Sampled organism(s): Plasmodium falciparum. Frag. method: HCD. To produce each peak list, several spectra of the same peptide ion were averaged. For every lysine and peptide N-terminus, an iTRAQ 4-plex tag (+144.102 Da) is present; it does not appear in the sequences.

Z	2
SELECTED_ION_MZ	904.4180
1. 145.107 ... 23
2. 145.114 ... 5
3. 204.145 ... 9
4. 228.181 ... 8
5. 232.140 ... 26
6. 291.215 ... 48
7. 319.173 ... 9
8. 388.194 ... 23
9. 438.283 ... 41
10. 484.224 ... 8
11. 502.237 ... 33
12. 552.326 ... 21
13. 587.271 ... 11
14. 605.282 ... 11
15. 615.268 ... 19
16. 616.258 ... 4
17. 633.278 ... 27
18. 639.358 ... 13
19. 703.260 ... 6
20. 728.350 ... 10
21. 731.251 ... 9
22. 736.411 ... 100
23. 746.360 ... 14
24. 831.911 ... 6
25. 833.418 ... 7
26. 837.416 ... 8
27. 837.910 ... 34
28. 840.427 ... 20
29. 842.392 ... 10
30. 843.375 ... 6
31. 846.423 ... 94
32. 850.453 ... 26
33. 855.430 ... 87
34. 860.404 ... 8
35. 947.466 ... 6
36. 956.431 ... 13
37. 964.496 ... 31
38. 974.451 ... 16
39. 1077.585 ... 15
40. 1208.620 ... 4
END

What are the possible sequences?
SSS(ph)NMINNPSNFK
Confidence in the match: very likely, 95%
Other possibilities: -

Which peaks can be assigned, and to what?
736.411,y5+
855.430,parent-H3PO4++
291.215,y1+
438.283,y2+
502.237,b4-H3PO4+
964.496,y7+
633.278,b5-H3PO4+
232.140,b1+
850.453,y6+
388.194,b3-H3PO4+
145.107,intact tag
552.326,y3+
974.451,b8-H3PO4+
1077.585,y8+
746.360,b6-H3PO4+
639.358,y4+
319.173,b2+
731.251,b5+
204.145,a1+
860.404,b7-H3PO4+
947.466,y7-NH3+
703.260,a5+
1208.620,y9+

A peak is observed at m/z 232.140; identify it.
Ion b1+ is the peak at m/z 232.140: the first residue (S), charge 1+.